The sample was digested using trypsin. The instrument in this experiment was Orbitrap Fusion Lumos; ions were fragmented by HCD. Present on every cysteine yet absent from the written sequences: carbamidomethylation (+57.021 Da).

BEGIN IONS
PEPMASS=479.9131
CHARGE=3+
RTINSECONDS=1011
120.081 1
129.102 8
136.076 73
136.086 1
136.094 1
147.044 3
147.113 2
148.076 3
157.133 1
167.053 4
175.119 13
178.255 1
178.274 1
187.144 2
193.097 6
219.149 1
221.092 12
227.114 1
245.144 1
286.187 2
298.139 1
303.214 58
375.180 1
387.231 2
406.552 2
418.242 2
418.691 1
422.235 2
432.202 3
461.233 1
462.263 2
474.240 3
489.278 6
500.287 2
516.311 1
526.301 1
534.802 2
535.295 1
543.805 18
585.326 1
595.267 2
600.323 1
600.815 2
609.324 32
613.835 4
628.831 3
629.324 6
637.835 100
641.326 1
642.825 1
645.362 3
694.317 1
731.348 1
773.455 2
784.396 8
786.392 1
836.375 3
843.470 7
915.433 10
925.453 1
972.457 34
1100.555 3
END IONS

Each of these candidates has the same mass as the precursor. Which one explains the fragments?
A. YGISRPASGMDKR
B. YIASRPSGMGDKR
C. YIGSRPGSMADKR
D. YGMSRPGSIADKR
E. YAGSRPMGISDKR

Option D.

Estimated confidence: confident
Peaks accounted for:
ion	m/z
y1	175.12
y2	303.21
y3	418.24
y4	489.28
y4++	245.14
y8	843.47
y8++	422.24
y9++	500.29
y10++	543.81
y11++	609.32
y11+++	406.55
y12++	637.84
b2	221.09
b5	595.27
b5++	298.14
b8	836.38
b8++	418.69
y2-NH3	286.19
y10-H2O++	534.80
y10-NH3++	535.30
y11-H2O++	600.32
y11-NH3++	600.82
y12-H2O++	628.83
y12-NH3++	629.32
a2	193.10
precursor-NH3+++	474.24
int MSR	375.18
int GMSR	432.20
imm Y	136.08